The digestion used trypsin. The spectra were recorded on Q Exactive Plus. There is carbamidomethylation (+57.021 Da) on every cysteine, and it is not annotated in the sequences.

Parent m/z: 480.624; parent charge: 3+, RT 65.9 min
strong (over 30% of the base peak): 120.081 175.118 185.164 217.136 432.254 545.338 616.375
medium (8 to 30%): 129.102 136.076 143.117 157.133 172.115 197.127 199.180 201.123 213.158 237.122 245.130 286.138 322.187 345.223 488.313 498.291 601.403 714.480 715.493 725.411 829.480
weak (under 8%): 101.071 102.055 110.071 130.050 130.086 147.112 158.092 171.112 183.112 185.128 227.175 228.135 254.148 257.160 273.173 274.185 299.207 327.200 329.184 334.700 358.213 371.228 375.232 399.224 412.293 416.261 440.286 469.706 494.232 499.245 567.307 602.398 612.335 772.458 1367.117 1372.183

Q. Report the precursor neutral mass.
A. The calculation (m/z − 1.00728) × 3 returns 1438.850 Da.

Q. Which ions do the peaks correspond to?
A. {"175.12": "y1", "274.19": "y2", "345.22": "y3", "432.25": "y4", "545.34": "y5", "273.17": "y5^2", "616.38": "y6", "772.46": "y8", "829.48": "y9", "213.16": "b2", "498.29": "b5", "725.41": "b8", "158.09": "y1-NH3", "257.16": "y2-NH3", "185.16": "a2", "143.12": "internal LG-CO", "157.13": "internal AI-CO", "171.11": "internal LG", "183.11": "internal IS-H2O", "185.13": "internal AI", "199.18": "internal LL-CO", "201.12": "internal IS", "227.18": "internal LL", "228.14": "internal LGG", "286.14": "internal LGD", "327.20": "internal LGGV", "371.23": "internal VAIS", "399.22": "internal LLGD"}

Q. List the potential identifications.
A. VLLGDLGGVAISAVR 0.99

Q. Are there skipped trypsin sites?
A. The peptide contains none.

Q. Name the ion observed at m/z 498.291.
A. m/z 498.291: b5, the first 5 residues (VLLGD), charge 1+.

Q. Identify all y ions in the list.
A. y1, y2, y3, y4, y5, y6, y8 and y9.